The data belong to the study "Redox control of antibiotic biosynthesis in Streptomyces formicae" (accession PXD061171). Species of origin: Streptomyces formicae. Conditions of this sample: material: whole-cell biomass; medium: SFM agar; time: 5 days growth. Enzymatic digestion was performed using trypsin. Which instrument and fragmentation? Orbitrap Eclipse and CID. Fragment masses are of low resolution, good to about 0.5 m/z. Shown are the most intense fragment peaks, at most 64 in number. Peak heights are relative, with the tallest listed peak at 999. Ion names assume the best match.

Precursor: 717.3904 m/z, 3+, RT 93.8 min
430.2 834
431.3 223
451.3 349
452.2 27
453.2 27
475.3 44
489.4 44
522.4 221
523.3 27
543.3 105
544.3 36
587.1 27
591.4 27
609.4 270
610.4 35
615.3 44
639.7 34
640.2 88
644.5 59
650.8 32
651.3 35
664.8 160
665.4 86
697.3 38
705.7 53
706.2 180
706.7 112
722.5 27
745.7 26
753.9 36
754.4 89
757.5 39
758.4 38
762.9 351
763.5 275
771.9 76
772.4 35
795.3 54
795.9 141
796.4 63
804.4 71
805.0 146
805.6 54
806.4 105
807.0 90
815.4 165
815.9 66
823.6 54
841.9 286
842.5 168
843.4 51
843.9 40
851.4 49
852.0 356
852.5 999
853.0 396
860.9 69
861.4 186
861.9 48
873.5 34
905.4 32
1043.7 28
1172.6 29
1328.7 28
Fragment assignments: y4 (430.2) | y5 (543.3) | y6 (644.5) | y7 (757.5) | b2 (475.3) | b9++ (640.2) | b11++ (753.9) | b12++ (804.4) | b13++ (861.4) | b13-H2O++ (852.0) | b12-H2O++ or b12-NH3++ (795.9) | y4 isotope (431.3)
Peptide matches:
1. [TMTpro]-GLPWFASNTDLTIPSAR 0.90
Explained intensity: 27% | Bond coverage: 6 of 16 | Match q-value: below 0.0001 | Protein match: 4-nitrophenylphosphatase (KY5_1691c, A0A291Q4T3) | Location: 168-184 | Taxon: Streptomyces formicae | Neutral mass: 2149.149 Da | Stretches of unproven order: G1-L2, P3-T9, P14-R17